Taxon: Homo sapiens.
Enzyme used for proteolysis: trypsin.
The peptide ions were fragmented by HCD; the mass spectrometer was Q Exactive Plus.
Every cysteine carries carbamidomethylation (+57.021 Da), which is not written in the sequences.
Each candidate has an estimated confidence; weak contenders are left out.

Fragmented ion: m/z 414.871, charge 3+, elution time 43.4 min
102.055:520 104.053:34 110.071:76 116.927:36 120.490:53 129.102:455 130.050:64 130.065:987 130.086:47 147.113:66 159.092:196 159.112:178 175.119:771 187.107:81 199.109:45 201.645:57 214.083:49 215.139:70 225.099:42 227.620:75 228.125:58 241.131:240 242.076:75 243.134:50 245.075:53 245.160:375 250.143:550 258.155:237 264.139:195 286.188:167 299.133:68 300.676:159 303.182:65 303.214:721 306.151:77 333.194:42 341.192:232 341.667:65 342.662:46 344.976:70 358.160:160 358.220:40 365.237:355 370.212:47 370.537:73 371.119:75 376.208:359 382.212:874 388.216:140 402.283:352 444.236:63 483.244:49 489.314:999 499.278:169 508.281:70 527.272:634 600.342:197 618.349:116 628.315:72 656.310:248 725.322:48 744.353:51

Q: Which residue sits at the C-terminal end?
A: Arginine, written R.

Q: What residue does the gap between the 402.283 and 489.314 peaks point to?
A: A difference of 87.031 is observed; it matches serine (S), residue mass 87.032.

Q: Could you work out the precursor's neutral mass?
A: By the relation M = (m/z − 1.00728) × 3, M is 1241.591 Da.

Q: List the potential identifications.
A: TRT(+79.97)WESVKR
Certainty: 99%

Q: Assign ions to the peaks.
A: [(489.314, "y4"), (382.212, "p-H3PO4(3+)"), (175.119, "y1"), (303.214, "y2"), (527.272, "b4-H3PO4"), (102.055, "immonium E"), (245.160, "y4(2+)"), (402.283, "y3"), (656.310, "b5-H3PO4"), (241.131, "b2-NH3"), (258.155, "b2"), (341.192, "b3-H3PO4"), (600.342, "y5-H2O"), (159.092, "immonium W"), (264.139, "b4-H3PO4(2+)"), (159.112, "int SV-CO"), (286.188, "y2-NH3"), (300.676, "y5-H2O(2+)"), (187.107, "int SV"), (444.236, "y7-H3PO4(2+)"), (201.645, "y3(2+)")]

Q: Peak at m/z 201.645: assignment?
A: Ion y3(2+) is the peak at m/z 201.645: the last 3 residues (VKR), charge 2+.